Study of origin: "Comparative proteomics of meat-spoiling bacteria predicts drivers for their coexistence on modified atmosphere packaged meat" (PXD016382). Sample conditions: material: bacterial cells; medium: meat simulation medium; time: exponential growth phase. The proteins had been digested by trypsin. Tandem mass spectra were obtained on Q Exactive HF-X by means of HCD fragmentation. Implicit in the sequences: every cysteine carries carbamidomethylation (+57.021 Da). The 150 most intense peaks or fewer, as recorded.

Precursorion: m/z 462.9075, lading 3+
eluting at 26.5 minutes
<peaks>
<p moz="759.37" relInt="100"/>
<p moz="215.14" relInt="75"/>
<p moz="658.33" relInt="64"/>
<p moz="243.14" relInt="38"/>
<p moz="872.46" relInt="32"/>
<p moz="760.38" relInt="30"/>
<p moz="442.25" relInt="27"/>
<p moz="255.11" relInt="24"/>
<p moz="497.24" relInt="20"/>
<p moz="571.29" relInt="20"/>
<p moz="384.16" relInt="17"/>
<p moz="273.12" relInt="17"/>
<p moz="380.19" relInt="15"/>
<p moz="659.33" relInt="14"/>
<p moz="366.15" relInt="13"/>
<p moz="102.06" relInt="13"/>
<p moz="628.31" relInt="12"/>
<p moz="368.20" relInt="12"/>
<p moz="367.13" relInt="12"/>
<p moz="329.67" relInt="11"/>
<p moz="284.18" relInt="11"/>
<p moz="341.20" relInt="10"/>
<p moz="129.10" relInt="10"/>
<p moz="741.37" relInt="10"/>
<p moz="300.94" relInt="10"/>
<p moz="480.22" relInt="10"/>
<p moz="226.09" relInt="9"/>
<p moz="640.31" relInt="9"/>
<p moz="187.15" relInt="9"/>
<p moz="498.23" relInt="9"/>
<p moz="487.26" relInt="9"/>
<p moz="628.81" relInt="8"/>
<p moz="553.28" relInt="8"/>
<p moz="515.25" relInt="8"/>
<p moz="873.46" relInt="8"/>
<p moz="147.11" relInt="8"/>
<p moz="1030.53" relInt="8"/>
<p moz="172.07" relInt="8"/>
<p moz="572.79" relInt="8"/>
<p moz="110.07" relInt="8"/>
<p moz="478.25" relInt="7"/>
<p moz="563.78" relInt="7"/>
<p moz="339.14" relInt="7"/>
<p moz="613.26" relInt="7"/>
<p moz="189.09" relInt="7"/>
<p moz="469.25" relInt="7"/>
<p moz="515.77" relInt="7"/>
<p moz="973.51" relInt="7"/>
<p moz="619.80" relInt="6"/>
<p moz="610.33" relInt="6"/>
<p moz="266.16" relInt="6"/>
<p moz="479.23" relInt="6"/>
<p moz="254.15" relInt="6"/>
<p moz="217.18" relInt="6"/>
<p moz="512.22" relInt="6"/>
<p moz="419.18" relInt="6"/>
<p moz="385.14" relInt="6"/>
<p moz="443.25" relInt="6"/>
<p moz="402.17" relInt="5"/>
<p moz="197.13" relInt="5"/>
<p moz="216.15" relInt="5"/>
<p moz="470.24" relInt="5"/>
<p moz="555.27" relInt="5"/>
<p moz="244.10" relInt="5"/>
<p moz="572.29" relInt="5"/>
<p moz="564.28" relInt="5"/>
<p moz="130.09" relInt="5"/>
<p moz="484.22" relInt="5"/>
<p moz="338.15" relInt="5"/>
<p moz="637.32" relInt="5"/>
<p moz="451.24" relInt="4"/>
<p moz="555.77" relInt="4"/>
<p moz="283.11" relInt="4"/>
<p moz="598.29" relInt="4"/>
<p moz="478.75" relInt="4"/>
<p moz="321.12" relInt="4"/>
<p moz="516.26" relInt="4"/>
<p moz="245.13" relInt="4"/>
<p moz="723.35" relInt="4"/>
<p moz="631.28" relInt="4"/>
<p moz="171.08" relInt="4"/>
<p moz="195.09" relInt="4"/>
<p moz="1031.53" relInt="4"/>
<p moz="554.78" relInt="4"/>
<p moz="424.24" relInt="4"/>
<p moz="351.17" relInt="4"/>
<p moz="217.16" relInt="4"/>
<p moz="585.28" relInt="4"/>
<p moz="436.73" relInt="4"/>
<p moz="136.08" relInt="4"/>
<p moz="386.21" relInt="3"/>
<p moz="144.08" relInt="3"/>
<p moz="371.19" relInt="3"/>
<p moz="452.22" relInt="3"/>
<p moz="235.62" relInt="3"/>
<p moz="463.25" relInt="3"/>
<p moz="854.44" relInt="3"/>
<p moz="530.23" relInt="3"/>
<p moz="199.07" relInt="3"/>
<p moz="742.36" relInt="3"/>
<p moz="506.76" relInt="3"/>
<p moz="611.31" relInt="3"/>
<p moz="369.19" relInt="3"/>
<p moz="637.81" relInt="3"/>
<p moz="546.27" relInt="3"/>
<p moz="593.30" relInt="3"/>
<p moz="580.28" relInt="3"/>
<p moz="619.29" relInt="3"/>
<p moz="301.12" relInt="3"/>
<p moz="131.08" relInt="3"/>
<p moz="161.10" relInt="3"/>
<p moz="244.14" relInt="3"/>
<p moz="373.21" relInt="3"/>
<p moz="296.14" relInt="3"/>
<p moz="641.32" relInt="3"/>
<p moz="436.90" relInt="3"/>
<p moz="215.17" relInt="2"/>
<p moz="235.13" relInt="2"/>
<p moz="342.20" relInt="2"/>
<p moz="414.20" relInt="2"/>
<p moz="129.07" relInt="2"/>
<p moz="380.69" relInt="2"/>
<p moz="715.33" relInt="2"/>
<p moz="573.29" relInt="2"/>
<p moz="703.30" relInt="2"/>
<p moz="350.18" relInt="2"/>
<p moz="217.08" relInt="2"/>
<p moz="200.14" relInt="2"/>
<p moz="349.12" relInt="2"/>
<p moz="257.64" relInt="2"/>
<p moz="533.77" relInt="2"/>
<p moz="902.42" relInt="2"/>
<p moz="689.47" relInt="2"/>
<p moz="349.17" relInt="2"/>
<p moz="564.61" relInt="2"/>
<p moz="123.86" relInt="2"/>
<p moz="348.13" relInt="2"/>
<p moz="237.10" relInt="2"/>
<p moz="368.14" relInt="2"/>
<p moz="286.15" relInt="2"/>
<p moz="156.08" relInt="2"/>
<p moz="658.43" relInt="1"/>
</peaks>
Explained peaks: 147.11 y1, 284.18 y2, 341.20 y3, 442.25 y4, 571.29 y5, 286.15 y5++, 658.33 y6, 329.67 y6++, 759.37 y7, 380.19 y7++, 872.46 y8, 436.73 y8++, 973.51 y9, 487.26 y9++, 1030.53 y10, 515.77 y10++, 572.79 y11++, 637.32 y12++, 243.14 b2, 414.20 b4, 515.25 b5, 129.10 y1-H2O, 130.09 y1-NH3, 266.16 y2-H2O, 424.24 y4-H2O, 553.28 y5-H2O, 640.31 y6-H2O, 741.37 y7-H2O, 371.19 y7-H2O++, 854.44 y8-H2O, 478.25 y9-H2O++, 506.76 y10-H2O++, 563.78 y11-H2O++, 564.28 y11-NH3++, 628.31 y12-H2O++, 628.81 y12-NH3++, 497.24 b5-H2O, 498.23 b5-NH3, 610.33 b6-H2O, 611.31 b6-NH3, 215.14 a2, 386.21 a4, 144.08 internal NG-CO, 161.10 internal TS-CO, 171.08 internal TS-H2O, 172.07 internal NG, 189.09 internal TS, 195.09 internal GH, 199.07 internal SE-H2O, 217.08 internal SE, 226.09 internal EN-H2O, 244.10 internal EN, 255.11 internal NGT-H2O, 273.12 internal NGT, 283.11 internal ENG-H2O, 296.14 internal TGH, 301.12 internal ENG, 373.21 internal GTIT, 402.17 internal ENGT, 419.18 internal TSET, 102.06 immonium E, 110.07 immonium H, 216.15 a2 13C, 244.14 b2 13C, 342.20 y3 13C, 380.69 y7++ 13C, 443.25 y4 13C, 478.75 y9-H2O++ 13C, 516.26 b5 13C, 572.29 y5 13C, 573.29 y11++ 13C, 641.32 y6-H2O 13C, 659.33 y6 13C, 760.38 y7 13C, 873.46 y8 13C, 1031.53 y10 13C
Potential peptides:
- IENGTITSETGHK (confident)
Modifications: none
Precursor error: +15.8 ppm
Intensity explained: 74%
Cleavages seen: 12 of 12
Species: Brochothrix thermosphacta
Measured neutral mass: 1385.701 Da
Residues whose order the peaks leave open: none